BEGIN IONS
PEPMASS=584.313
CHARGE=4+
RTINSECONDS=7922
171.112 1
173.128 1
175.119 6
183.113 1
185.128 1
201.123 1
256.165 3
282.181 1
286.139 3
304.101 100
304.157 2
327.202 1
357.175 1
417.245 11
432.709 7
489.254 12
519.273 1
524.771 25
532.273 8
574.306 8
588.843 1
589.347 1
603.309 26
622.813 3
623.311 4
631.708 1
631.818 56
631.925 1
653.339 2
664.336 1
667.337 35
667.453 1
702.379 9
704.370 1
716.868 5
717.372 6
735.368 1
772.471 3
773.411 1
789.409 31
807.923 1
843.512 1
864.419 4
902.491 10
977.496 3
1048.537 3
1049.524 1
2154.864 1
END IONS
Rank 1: C[Carbamidomethyl]HRPLAEIAVDAVLSVADLER, 99%
Elemental formula: C100H168N30O32S | Calculated monoisotopic mass: 2333.2162 Da | Matched intensity: 71% | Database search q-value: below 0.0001 | Observed mass: 2333.223 Da | Order not shown by the fragments: C1-L5
Matched peaks: 175.12 -> y1 +R; 304.16 -> y2 +E; 417.25 -> y3 +L; 532.27 -> y4 +D; 603.31 -> y5 +A; 702.38 -> y6 +V; 789.41 -> y7 +S; 902.49 -> y8 +L; 664.34 -> b5; 735.37 -> b6 +A; 864.42 -> b7 +E; 432.71 -> b7²⁺; 977.50 -> b8 +I; 489.25 -> b8²⁺; 1048.54 -> b9 +A; 524.77 -> b9²⁺; 574.31 -> b10²⁺ +V; 631.82 -> b11²⁺ +D; 667.34 -> b12²⁺ +A; 716.87 -> b13²⁺ +V; 773.41 -> b14²⁺ +L; 622.81 -> b11-H2O²⁺; 623.31 -> b11-NH3²⁺; 807.92 -> b15-H2O²⁺; 171.11 -> int AV; 173.13 -> int LS-CO; 183.11 -> int LS-H2O; 185.13 -> int LA; 201.12 -> int LS; 282.18 -> int PLA; 286.14 -> int AVD; 357.18 -> int AVDA; 717.37 -> b13²⁺ 13C

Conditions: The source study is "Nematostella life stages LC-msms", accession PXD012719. Biological source: Nematostella vectensis. Enzyme: trypsin. These are HCD spectra acquired on Q Exactive.